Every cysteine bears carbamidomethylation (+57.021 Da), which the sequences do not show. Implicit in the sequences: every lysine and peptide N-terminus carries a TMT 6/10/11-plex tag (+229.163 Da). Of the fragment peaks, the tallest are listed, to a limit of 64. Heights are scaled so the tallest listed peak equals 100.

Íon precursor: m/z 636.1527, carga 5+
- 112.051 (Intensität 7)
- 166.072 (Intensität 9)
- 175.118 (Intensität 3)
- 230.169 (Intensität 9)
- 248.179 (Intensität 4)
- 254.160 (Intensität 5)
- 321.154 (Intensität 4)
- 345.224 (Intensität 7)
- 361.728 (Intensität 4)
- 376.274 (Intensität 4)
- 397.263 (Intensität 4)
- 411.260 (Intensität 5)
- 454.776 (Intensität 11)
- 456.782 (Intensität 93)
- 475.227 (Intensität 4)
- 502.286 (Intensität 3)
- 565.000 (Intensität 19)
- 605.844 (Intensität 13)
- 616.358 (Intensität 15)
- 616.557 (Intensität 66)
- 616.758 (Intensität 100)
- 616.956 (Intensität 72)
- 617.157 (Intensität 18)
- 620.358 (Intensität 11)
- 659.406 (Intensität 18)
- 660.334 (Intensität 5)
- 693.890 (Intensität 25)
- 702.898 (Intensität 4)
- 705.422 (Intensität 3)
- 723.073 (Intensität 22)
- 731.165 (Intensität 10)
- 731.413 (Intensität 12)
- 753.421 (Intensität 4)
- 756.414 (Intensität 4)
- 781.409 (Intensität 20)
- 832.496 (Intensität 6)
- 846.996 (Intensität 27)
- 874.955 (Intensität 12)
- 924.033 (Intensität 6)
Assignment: RPAPAVSPGSWKPGPPGS[+79.9663]PRPWK
How sure: good
Runners-up: nothing close
Mass error: -4.6 ppm
Matched intensity: 75%
Cleavages seen: 8 of 22
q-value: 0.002
Source protein: Chromosome alignment-maintaining phosphoprotein 1 (CHAMP1, Q96JM3)
Organism: Homo sapiens
Measured neutral mass: 3175.727 Da
Fragment assignments: y1 +K at 376.274; y3 +PW at 659.406; y5^2 +PR at 456.782; b5^2 at 361.728; b6^2 +V at 411.260; b7^2 +S at 454.776; b12^2 at 846.996; b12^3 at 565.000; b14^2 +PG at 924.033; b14^3 at 616.358; y11-H3PO4^2 at 693.890; b5-NH3 at 705.422; precursor-H3PO4^5 at 616.557; internal PR at 254.160; tag ion at 230.169; precursor-H3PO4^5 iso1 at 616.758; precursor-H3PO4^5 iso2 at 616.956; precursor-H3PO4^5 iso3 at 617.157

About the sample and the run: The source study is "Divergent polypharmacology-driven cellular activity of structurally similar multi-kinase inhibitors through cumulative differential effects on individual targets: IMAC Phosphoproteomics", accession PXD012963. The origin of the sample is Homo sapiens. Digestion was done with trypsin. Source instrument: Q Exactive.